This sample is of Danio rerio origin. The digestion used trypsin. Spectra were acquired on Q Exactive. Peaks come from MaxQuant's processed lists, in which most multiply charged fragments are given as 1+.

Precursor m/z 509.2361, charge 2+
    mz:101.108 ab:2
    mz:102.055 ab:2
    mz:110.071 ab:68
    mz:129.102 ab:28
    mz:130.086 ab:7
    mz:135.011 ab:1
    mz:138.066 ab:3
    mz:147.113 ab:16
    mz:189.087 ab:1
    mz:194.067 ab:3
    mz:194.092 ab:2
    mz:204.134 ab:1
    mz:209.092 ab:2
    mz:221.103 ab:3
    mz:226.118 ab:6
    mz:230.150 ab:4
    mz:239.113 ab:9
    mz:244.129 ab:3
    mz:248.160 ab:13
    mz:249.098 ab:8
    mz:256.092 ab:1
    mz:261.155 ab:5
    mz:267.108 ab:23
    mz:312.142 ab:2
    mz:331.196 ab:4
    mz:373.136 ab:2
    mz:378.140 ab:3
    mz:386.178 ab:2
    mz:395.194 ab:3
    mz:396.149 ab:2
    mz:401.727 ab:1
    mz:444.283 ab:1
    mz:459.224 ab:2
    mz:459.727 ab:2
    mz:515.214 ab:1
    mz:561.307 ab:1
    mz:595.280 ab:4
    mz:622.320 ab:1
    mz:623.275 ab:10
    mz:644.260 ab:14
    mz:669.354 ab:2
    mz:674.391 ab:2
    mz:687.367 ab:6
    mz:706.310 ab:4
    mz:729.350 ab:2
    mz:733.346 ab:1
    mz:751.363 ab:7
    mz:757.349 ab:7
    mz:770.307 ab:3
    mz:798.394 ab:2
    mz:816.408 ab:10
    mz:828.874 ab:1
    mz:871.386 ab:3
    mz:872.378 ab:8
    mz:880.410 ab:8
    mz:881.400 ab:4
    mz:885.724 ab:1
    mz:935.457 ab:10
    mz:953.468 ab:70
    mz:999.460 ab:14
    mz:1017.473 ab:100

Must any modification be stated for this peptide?
Yes, list oxidation on M6.

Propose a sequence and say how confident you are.
HEENLM(ox)TK (prob. 0.99)

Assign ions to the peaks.
- y1, 147.113
- y2, 248.160
- y3, 395.194
- y5, 622.320
- y6, 751.363
- y7, 880.410
- b2, 267.108
- b3, 396.149
- b5, 623.275
- b5++, 312.142
- b6, 770.307
- y1-H2O, 129.102
- y1-NH3, 130.086
- y2-H2O, 230.150
- y3-CH4SO, 331.196
- y4-CH4SO, 444.283
- y6-CH4SO, 687.367
- y6-H2O, 733.346
- y7-CH4SO, 816.408
- b2-H2O, 249.098
- b3-H2O, 378.140
- b6-CH4SO, 706.310
- a2, 239.113
- a5, 595.280
- int EEN, 373.136
- imm(K), 101.108
- imm(E), 102.055
- imm(H), 110.071

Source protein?
Large ribosomal subunit protein uL29 (rpl35, Q8JHJ1), residues 98 to 105.

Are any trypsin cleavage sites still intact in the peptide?
No site was missed.

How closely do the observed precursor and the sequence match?
Calc. m/z 509.2371, error -2.0 ppm.